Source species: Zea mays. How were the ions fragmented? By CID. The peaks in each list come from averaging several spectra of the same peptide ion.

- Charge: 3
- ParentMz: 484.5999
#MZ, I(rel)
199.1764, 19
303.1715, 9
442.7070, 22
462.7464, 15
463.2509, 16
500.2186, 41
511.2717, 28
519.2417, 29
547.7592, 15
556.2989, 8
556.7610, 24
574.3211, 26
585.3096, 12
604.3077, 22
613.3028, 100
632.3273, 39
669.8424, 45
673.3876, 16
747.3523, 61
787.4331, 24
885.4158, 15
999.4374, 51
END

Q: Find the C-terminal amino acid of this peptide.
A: Residue: arginine (R).

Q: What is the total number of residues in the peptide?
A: The peptide has 12 residues.

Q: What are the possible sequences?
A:
- IILIDHDLSEQR [0.99]

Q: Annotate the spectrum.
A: 199.18 (a2) | 303.17 (y2) | 442.71 (y7^2) | 500.22 (y8^2) | 519.24 (y4) | 547.76 (y9-18^2) | 556.76 (y9^2) | 613.30 (y10^2) | 632.33 (y5) | 669.84 (y11^2) | 747.35 (y6) | 999.44 (y8)